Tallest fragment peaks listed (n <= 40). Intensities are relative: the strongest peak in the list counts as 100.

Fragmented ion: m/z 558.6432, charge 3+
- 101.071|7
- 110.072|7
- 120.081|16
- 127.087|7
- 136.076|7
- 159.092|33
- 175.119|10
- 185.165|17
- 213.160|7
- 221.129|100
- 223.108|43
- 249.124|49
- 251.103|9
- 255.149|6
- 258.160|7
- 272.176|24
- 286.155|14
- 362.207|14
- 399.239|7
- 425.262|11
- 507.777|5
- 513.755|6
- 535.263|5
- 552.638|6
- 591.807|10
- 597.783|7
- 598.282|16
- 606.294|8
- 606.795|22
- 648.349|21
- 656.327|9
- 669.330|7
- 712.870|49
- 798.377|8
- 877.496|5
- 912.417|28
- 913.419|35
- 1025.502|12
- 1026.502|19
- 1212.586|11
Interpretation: QLASFLHGNASLLFR [uncertain, 60%]
Observed mass: 1672.908 Da
Ion assignments:
ion	m/z
y1	175.12
y8	877.50
y9^2	507.78
a1	101.07
precursor-H2O^3	552.64
Imm-H	110.07
Imm-F	120.08
Probable co-eluting peptide: TFLVWINEEDHLR (3+, m/z 557.96): b2 249.12, b3 362.21, y3 425.26, y5 669.33, y6 798.38, y7 912.42, y8 1025.50

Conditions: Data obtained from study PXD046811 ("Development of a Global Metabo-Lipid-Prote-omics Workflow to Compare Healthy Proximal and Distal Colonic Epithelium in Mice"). The sample originates from Mus musculus. Conditions of this sample: genotype: wild type; health: healthy. The digestion used trypsin. The instrument in this experiment was Q Exactive HF-X; ions were fragmented by HCD.